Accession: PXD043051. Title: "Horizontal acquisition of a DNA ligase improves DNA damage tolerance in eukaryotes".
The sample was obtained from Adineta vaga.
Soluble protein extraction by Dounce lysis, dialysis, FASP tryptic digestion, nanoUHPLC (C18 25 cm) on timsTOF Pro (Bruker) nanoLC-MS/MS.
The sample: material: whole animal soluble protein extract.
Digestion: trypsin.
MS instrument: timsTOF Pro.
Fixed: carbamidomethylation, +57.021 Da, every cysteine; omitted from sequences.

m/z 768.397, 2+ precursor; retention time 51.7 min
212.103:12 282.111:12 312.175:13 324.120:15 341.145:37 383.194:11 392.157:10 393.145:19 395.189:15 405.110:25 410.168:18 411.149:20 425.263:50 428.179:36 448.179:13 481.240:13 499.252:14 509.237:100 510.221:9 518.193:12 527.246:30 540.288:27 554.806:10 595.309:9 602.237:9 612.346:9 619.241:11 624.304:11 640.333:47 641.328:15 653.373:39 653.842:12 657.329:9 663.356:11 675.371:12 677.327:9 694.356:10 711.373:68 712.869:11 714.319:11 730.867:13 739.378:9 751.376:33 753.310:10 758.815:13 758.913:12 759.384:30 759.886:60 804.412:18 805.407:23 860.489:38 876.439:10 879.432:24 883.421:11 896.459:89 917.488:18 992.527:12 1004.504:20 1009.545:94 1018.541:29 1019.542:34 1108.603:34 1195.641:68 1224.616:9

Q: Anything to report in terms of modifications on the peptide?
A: No, nothing to report.

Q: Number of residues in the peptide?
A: 13 residues long.

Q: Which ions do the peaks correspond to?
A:
312.18 y2 +HR
425.26 y3 +I
540.29 y4 +D
653.37 y5 +I
896.46 y7 +QD
1009.55 y8 +L
1108.60 y9 +V
554.81 y9(2+)
1195.64 y10 +S
711.37 y12(2+) +PE
212.10 b2 +NP
341.15 b3 +E
428.18 b4 +S
527.25 b5 +V
640.33 b6 +L
883.42 b8 +QD
1224.62 b11 +IDI
879.43 y7-17
992.53 y8-17
653.84 y11-18(2+)
324.12 b3-17
410.17 b4-18
411.15 b4-17
509.24 b5-18
510.22 b5-17
499.25 a5
759.38 precursor-18(2+)
759.89 precursor-17(2+)

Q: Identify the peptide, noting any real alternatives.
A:
1. NPESVLQDIDIHR (0.99)
Apparently also in the isolation window: CEDITIELEASQK/2 at m/z 768.37, with b3 405.11, b4 518.19, b5 619.24, y6 675.37, y7 804.41, y8 917.49, y9 1018.54